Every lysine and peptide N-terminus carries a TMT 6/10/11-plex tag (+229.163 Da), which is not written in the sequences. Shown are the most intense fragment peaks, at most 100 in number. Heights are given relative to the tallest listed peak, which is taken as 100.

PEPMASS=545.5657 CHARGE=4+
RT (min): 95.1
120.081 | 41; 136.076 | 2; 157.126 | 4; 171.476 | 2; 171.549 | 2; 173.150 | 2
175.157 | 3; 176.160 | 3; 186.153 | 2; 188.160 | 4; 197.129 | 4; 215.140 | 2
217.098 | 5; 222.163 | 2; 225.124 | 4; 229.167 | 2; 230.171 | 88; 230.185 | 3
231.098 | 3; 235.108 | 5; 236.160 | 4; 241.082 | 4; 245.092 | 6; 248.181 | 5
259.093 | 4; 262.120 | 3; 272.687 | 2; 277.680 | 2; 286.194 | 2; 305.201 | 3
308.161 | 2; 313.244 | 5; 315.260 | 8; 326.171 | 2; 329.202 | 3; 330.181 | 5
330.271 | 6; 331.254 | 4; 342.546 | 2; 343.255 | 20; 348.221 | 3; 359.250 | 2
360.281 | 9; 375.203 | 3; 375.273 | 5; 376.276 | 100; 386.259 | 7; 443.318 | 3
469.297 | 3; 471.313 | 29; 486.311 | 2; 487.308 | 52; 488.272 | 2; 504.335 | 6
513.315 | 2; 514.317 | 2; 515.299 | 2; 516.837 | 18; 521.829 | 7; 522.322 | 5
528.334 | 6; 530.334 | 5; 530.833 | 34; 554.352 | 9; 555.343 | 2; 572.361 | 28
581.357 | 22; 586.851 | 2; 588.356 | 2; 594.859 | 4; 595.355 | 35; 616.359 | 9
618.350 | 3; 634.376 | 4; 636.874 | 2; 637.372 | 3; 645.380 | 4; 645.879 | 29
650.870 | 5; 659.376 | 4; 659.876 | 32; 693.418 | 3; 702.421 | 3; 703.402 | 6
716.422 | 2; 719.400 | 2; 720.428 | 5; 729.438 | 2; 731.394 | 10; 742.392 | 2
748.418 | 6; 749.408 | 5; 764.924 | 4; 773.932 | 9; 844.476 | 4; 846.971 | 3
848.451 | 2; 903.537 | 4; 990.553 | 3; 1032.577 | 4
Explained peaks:
y1: 376.276
y2: 504.335
y4: 748.418
y6: 990.553
b1: 343.255
b2: 471.313
b3: 572.361
b4: 703.402
b5^2: 530.833
b6^2: 595.355
b7^2: 659.876
b8^2: 716.422
b9^2: 764.924
y1-NH3: 359.250
y2-NH3: 487.308
y3-NH3: 634.376
y4-NH3: 731.394
y5-NH3: 844.476
b3-H2O: 554.352
b5-H2O^2: 521.829
b5-NH3^2: 522.322
b7-H2O^2: 650.870
a1: 315.260
a2: 443.318
D[-18.0106]F-CO internal: 217.098
EE-CO internal: 231.098
EE-H2O internal: 241.082
D[-18.0106]F internal: 245.092
EE internal: 259.093
MKE internal: 618.350
TMKE internal: 719.400
KEEL internal: 729.438
immonium F: 120.081
intact tag: 230.171
Best match: LQTMKEELD[-18.0106]FQK
Confidence in the match: good, 90%
Also possible: none found
Elemental formula: C90[13C]12H166N19[15N]3O27S; Monoisotopic mass: 2178.2327 Da; Mass error: +0.5 ppm; Intensity explained: 66%; Species: Homo sapiens; Residues the ladder does not order: none

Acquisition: Species of origin: Homo sapiens. The protease here was trypsin. Acquisition: HCD on LTQ Orbitrap.